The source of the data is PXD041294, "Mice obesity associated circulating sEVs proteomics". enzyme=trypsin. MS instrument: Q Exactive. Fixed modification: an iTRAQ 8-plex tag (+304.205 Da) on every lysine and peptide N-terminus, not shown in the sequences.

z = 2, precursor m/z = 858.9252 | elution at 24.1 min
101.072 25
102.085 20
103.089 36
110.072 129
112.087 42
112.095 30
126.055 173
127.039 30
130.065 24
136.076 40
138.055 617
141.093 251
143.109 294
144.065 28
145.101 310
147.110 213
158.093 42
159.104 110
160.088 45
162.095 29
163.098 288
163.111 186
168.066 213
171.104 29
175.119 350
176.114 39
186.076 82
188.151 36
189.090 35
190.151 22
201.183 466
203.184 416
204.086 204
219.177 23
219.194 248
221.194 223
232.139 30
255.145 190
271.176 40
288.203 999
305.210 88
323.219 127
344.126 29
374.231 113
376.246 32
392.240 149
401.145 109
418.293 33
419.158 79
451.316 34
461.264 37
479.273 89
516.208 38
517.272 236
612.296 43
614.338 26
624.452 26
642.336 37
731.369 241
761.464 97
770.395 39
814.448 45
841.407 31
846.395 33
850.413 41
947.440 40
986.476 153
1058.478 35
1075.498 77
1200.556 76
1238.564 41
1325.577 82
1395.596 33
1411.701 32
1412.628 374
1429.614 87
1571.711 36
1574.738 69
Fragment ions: 101.07 [imm Q], 112.09 [imm R-NH3], 136.08 [imm Y], 158.09 [y1-NH3], 175.12 [y1], 271.18 [y2-NH3], 288.20 [y2], 305.21 [intact tag], 392.24 [b1], 461.26 [b2-H2O], 479.27 [b2], 517.27 [y4], 614.34 [a3], 642.34 [b3], 731.37 [y6], 770.40 [b4], 846.40 [y7], 850.41 [prec-NH3^2+], 947.44 [y8], 986.48 [b6], 1058.48 [y9-NH3], 1075.50 [y9], 1200.56 [b8], 1238.56 [y10], 1325.58 [y11], 1412.63 [b10-NH3], 1429.61 [b10]
Match: SSYQTDVDNDLR 0.99
Mods: only the fixed ones; Monoisotopic mass: 1715.8269 Da; Intensity explained: 37%; Bonds covered: 9 of 11; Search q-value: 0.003; Neutral mass: 1715.836 Da